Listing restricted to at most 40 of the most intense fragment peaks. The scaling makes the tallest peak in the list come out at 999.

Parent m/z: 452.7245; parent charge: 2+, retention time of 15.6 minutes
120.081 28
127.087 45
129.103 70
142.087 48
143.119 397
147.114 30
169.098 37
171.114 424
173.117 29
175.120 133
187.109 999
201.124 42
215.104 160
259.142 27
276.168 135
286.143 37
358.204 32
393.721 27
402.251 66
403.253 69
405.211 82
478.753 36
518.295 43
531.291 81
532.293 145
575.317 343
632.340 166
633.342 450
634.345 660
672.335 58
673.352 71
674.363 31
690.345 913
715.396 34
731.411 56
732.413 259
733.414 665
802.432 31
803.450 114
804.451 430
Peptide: DVDGLETR
Confidence: 99%
PTMs: none
Molecular formula: C36H61N11O16
Precursor error: +5.2 ppm
Cleavages seen: 6 of 7
Protein: 2-oxoacid:ferredoxin oxidoreductase subunit beta (C3Y92_08660, A0A4V0YQS2)
Observed mass: 903.434 Da
What each peak is: {"y1": 175.12, "y2": 276.17, "y3": 405.21, "y4": 518.30, "y5": 575.32, "y6": 690.35, "b2": 215.10, "y2-NH3": 259.14, "y6-H2O": 672.34, "a2": 187.11, "DGL internal": 286.14}

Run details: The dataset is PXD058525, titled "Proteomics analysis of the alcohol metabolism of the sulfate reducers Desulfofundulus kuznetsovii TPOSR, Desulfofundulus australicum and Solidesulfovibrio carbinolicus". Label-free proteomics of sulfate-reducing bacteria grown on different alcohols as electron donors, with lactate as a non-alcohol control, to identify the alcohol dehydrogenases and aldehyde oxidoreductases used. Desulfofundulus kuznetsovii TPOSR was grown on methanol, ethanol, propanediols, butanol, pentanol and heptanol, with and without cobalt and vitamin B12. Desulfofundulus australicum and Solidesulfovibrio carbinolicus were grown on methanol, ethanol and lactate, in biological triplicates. The sample: material: cells; genotype: wild type; treatment: electron donor: methanol; dose: 20 mM; medium: sulfate basal medium with cobalt and vitamin B12; time: mid-exponential phase. The sample was digested using trypsin. MS instrument: Orbitrap Exploris 480 | fragmentation: HCD.